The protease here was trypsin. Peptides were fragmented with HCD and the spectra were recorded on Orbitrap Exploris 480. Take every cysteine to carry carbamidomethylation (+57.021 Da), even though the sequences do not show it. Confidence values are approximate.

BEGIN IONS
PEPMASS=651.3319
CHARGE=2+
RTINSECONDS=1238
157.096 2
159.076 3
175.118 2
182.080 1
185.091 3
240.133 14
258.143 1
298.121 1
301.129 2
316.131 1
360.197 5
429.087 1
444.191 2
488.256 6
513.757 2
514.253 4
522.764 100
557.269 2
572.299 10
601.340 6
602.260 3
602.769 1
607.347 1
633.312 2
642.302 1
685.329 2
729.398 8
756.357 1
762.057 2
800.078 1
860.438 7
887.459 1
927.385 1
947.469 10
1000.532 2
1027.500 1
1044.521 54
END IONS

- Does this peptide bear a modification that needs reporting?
  No, none.

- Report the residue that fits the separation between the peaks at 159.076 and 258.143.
  Gap: 99.067 | Match: valine (V) | Residue mass: 99.068

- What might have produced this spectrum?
  ASVPSMQIQGQR 0.99

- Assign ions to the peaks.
  175.12 = y_1, 360.20 = y_3, 488.26 = y_4, 601.34 = y_5, 729.40 = y_6, 860.44 = y_7, 947.47 = y_8, 1044.52 = y_9, 522.76 = y_9++, 572.30 = y_10++, 159.08 = b_2, 258.14 = b_3, 1027.50 = y_9-NH3, 513.76 = y_9-H2O++, 514.25 = y_9-NH3++, 240.13 = b_3-H2O, 157.10 = PS-CO internal, 185.09 = PS internal, 298.12 = PSM-H2O internal, 316.13 = PSM internal, 444.19 = PSMQ internal, 557.27 = PSMQI internal, 685.33 = PSMQIQ internal

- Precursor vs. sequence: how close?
  The error is -5.0 ppm, given a calculated m/z of 651.3352.

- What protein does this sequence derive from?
  Transcriptional repressor p66 alpha (Gatad2a, Q8CHY6), residues 269 to 280.